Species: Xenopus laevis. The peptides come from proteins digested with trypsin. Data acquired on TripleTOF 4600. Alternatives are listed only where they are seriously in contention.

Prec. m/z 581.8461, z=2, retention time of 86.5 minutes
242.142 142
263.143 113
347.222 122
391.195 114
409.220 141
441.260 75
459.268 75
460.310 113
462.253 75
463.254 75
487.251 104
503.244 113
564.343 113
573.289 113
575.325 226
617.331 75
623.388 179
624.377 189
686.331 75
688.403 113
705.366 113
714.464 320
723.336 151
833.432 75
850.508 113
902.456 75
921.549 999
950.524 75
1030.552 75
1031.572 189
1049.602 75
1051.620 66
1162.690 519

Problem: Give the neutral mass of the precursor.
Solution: The value is 1161.678 Da, the product of (m/z − 1.00728) and 2.

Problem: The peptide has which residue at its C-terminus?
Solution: K = lysine.

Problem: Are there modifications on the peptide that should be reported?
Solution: No modifications to list.

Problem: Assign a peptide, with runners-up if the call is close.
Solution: {"IQAQVYILSK": 0.99}

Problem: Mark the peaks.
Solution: {"y8+": 921.549, "precursor+": 1162.690, "y9-H2O+": 1031.572, "y5+": 623.388, "y3+": 347.222, "y4+": 460.310, "y7+": 850.508, "y9+": 1049.602}

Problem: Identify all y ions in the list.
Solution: y3, y4, y5, y7, y8 and y9.